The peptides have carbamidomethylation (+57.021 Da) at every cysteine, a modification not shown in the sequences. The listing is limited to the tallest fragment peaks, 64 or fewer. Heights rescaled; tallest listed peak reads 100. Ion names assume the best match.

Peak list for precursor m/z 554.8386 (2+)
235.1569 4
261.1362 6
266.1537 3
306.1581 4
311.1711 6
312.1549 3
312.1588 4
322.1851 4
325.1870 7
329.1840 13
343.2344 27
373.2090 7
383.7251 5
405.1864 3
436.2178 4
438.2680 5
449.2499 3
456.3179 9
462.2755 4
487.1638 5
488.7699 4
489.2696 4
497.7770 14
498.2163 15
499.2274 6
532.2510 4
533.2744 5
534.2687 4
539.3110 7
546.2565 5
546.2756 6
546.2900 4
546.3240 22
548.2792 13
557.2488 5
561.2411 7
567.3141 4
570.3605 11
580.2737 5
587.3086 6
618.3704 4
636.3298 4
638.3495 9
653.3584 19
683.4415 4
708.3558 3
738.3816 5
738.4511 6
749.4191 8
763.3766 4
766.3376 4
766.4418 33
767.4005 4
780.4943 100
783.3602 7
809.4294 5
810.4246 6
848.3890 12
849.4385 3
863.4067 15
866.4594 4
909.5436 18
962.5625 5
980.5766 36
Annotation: 343.2344 [y3 +PVK], 456.3179 [y4 +L], 570.3605 [y5 +N], 683.4415 [y6 +I], 780.4943 [y7 +P], 909.5436 [y8 +E], 980.5766 [y9 +A], 329.1840 [b3 +KAE], 539.3110 [b5 +PI], 653.3584 [b6 +N], 766.4418 [b7 +L], 383.7251 [b7^2], 962.5625 [b9 +PV], 311.1711 [b3-H2O], 312.1549 [b3-NH3], 636.3298 [b6-NH3], 749.4191 [b7-NH3], 738.4511 [a7], 546.3240 [precursor-NH3^2], 325.1870 [internal PIN], 438.2680 [internal PINL]
Peptide matches:
* KAEPINLPVK | 0.99
Error: -2.3 ppm
Backbone bonds with an ion: 8 of 9
Precursor neutral mass: 1107.663 Da
Residues the ladder does not order: P8-V9

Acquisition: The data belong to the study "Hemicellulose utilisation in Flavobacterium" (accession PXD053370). The sample was obtained from Flavobacterium sp. F52. The peptides result from digestion with trypsin. The measurements were made on Orbitrap Fusion.